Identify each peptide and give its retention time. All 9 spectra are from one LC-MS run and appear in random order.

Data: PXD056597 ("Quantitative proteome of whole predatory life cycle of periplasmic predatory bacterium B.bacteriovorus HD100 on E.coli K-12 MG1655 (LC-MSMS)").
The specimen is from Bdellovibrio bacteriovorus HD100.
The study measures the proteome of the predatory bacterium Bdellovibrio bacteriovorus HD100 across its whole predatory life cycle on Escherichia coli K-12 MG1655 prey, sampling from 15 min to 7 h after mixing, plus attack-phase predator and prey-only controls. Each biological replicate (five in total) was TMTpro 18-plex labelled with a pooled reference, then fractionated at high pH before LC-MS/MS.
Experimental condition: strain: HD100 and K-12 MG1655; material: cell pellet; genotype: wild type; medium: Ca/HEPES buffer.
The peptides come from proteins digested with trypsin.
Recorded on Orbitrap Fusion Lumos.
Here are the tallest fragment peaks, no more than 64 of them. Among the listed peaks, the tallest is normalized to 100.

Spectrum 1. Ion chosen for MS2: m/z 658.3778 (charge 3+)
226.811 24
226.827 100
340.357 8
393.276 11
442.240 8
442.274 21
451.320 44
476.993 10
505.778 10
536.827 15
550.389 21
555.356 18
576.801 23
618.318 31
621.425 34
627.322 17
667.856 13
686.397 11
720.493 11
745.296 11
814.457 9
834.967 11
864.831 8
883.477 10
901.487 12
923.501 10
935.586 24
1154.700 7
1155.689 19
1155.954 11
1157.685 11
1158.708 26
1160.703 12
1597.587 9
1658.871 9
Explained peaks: y1 at 451.320, y2 at 550.389, y3 at 621.425, y4 at 720.493, y7 at 935.586, y8++ at 536.827, b1 at 442.274, b2 at 555.356, b3 at 686.397, b4 at 814.457, b5 at 901.487, b8++ at 576.801, b9++ at 627.322, b5-H2O at 883.477, b5-H2O++ at 442.240, b9-H2O++ at 618.318, b10-H2O++ at 667.856
Proposed peptide: [+304.2071]-HIMQSHGGTVAVK[+304.2071]
Certainty: confident
Eluted at 42.5 min

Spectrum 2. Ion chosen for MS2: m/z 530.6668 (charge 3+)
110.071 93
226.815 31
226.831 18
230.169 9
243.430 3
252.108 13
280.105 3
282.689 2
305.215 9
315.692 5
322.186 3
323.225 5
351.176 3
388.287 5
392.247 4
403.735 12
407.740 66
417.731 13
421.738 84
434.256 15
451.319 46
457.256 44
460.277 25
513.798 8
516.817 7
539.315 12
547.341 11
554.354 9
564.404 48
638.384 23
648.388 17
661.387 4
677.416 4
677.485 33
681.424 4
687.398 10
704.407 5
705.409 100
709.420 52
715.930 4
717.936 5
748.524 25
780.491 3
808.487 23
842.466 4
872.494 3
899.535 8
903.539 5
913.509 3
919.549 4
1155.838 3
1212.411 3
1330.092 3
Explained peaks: y1 at 451.319, y2 at 564.404, y3 at 677.485, y4 at 748.524, b1 at 434.256, b2 at 547.341, b3 at 648.388, b4 at 705.409, b5 at 842.466, b5++ at 421.738, b6 at 913.509, b6++ at 457.256, b7++ at 513.798, b4-H2O at 687.398, a4 at 677.416, internal HAL at 322.186, imm. H at 110.071, whole tag at 305.215
Proposed peptide: [+304.2071]-ELTGHALLK[+304.2071]
Certainty: confident
Eluted at 59.1 min

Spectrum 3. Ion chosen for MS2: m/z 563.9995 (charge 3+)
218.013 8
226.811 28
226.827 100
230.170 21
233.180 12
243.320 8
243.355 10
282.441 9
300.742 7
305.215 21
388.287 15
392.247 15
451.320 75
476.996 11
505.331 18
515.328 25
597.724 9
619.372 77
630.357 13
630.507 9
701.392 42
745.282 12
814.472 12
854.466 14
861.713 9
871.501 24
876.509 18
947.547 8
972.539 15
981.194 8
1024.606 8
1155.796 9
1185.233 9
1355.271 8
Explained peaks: y4 at 515.328, y5 at 630.357, y6 at 701.392, y7 at 814.472, y8 at 871.501, y9 at 972.539, b1 at 392.247, b2 at 505.331, b3 at 619.372, b6 at 876.509, y8-NH3 at 854.466, whole tag at 305.215
Proposed peptide: [+304.2071]-SLNVTGIADLNIR
Certainty: confident
Eluted at 79.0 min

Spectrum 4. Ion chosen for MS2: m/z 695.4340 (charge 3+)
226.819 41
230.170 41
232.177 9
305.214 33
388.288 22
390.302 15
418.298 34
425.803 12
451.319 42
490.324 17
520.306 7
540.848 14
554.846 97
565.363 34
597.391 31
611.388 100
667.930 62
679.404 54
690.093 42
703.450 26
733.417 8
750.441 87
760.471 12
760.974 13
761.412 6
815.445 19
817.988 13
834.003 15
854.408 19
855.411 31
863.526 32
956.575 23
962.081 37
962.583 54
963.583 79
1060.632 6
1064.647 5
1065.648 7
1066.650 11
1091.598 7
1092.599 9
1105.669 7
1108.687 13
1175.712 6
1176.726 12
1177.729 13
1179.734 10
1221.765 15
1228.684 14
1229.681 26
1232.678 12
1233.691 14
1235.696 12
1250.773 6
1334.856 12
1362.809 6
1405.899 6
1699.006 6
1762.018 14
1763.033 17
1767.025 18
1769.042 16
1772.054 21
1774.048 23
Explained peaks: y1 at 451.319, y2 at 565.363, y3 at 679.404, y4 at 750.441, y5 at 863.526, y9++ at 834.003, b1 at 418.298, b2++ at 425.803, b3++ at 490.324, b4 at 1108.687, b4++ at 554.846, b5 at 1221.765, b5++ at 611.388, b6 at 1334.856, b6++ at 667.930, b7 at 1405.899, b7++ at 703.450, b8++ at 760.471, y4-NH3 at 733.417, a1 at 390.302, whole tag at 305.214, b8++ isotope at 760.974
Proposed peptide: [+304.2071]-IK[+304.2071]EELIANNK[+304.2071]
Certainty: confident
Eluted at 62.8 min

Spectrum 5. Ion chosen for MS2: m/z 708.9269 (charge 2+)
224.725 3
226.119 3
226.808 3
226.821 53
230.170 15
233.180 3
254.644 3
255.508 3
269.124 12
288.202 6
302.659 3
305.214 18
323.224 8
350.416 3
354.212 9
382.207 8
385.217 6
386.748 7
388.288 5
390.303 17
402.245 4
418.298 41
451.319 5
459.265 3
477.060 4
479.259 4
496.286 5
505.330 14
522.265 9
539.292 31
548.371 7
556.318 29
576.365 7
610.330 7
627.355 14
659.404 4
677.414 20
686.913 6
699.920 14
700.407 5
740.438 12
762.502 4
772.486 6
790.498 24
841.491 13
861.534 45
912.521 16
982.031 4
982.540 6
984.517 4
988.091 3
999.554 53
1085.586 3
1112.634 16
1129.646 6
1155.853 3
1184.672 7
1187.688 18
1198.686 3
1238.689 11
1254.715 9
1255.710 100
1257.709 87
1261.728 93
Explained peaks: y2 at 288.202, y3 at 402.245, y4 at 459.265, y5 at 556.318, y6 at 627.355, y7 at 740.438, y8 at 841.491, y9 at 912.521, y10 at 999.554, b1 at 418.298, b2 at 505.330, b3 at 576.365, b4 at 677.414, b5 at 790.498, b6 at 861.534, b9 at 1129.646, y3-NH3 at 385.217, y5-NH3 at 539.292, y6-NH3 at 610.330, b4-H2O at 659.404, b5-H2O at 772.486, b9-NH3 at 1112.634, a1 at 390.303, a3 at 548.371, a5 at 762.502, precursor-H2O++ at 699.920, precursor-NH3++ at 700.407, internal APG at 226.119, internal PGN at 269.124, internal PGNI at 382.207, whole tag at 305.214
Proposed peptide: [+304.2071]-LSATLAPGNIR
Certainty: confident
Eluted at 62.9 min

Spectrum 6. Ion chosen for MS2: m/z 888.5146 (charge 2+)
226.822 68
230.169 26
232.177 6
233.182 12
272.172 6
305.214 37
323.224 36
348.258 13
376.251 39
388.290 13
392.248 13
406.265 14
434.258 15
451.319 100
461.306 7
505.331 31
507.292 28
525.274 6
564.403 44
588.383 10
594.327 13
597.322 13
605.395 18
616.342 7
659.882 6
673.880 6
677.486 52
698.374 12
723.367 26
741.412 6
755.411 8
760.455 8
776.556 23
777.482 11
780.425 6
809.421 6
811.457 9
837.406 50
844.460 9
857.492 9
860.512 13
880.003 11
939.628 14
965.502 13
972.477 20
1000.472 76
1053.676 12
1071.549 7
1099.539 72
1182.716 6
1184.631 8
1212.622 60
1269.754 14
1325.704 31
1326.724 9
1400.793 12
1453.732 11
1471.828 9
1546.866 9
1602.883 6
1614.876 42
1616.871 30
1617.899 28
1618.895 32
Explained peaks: y1 at 451.319, y2 at 564.403, y3 at 677.486, y4 at 776.556, y5 at 939.628, y7 at 1182.716, y9 at 1400.793, b1 at 376.251, b2 at 507.292, b3 at 594.327, b4 at 723.367, b5 at 837.406, b6 at 1000.472, b7 at 1099.539, b8 at 1212.622, b9 at 1325.704, a1 at 348.258, a6 at 972.477, a7 at 1071.549, a8 at 1184.631, precursor-NH3++ at 880.003, whole tag at 305.214
Proposed peptide: [+304.2071]-AMSENYVLLK[+304.2071]
Certainty: confident
Eluted at 73.9 min

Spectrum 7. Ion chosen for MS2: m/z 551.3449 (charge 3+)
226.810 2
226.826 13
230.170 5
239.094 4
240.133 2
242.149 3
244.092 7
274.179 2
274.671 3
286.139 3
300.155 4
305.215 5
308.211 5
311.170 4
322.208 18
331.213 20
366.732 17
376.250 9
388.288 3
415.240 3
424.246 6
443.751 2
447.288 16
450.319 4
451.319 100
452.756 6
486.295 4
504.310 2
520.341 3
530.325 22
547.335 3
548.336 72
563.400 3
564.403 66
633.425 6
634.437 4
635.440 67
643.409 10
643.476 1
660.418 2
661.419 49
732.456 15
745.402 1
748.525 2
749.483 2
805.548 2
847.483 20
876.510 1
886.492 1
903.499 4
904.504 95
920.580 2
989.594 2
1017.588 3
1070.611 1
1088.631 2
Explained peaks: y1 at 451.319, y2 at 564.403, y3 at 635.440, y4 at 748.525, y5 at 805.548, y6 at 920.580, b1 at 376.250, b2 at 447.288, b3 at 548.336, b4 at 661.419, b5 at 732.456, b6 at 847.483, b7 at 904.504, b8 at 1017.588, b9 at 1088.631, b3-H2O at 530.325, b4-H2O at 643.409, b7-H2O at 886.492, b9-H2O at 1070.611, a3 at 520.341, a4 at 633.425, a7 at 876.510, a8 at 989.594, internal GIA at 242.149, internal ADG at 244.092, internal DGI at 286.139, internal IAD at 300.155, whole tag at 305.215
Proposed peptide: [+304.2071]-AATIADGIAIK[+304.2071]
Certainty: confident
Eluted at 71.2 min

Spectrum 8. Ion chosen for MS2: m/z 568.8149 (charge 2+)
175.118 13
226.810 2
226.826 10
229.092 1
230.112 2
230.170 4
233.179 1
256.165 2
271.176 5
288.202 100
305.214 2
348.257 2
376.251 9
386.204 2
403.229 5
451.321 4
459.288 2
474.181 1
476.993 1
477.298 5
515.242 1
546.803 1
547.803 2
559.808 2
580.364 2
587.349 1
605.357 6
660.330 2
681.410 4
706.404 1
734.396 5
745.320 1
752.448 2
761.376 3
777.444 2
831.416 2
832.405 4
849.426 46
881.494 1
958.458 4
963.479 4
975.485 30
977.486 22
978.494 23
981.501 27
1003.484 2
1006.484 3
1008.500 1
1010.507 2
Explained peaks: y1 at 175.118, y2 at 288.202, y3 at 403.229, y5 at 660.330, y6 at 761.376, b1 at 376.251, b2 at 477.298, b3 at 605.357, b4 at 734.396, b5 at 849.426, y2-NH3 at 271.176, y3-NH3 at 386.204, y4-NH3 at 515.242, b2-H2O at 459.288, b3-H2O at 587.349, b5-H2O at 831.416, b5-NH3 at 832.405, a1 at 348.257, a4 at 706.404, precursor-H2O++ at 559.808, internal TQ at 230.112, internal TQED at 474.181, whole tag at 305.214
Proposed peptide: [+304.2071]-ATQEDLR
Certainty: confident
Eluted at 32.5 min

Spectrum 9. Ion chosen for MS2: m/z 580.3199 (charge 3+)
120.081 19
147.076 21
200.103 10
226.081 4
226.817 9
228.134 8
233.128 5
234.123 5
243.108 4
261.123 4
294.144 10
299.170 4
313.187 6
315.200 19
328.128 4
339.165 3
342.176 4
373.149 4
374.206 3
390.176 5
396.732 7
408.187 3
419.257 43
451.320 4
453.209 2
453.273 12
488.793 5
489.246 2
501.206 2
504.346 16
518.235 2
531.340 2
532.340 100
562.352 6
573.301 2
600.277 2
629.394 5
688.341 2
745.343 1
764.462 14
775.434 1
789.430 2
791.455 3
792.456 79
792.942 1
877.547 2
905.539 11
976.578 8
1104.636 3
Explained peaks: y1 at 147.076, y2 at 294.144, y3 at 408.187, b1 at 419.257, b2 at 532.340, b3 at 629.394, b4 at 792.456, b5 at 905.539, b6 at 976.578, b7 at 1104.636, y3-H2O at 390.176, y4-H2O at 518.235, b4-NH3 at 775.434, a2 at 504.346, a4 at 764.462, a5 at 877.547, internal AQ at 200.103, internal QV at 228.134, internal PY-CO at 233.128, internal QN at 243.108, internal PY at 261.123, internal AQV at 299.170, internal IAQ at 313.187, internal VQN at 342.176, internal LPY at 374.206, internal VQNF at 489.246, internal PYIAQ at 573.301, imm. F at 120.081
Proposed peptide: [+304.2071]-NLPYIAQVQNFQ
Certainty: confident
Eluted at 81.3 min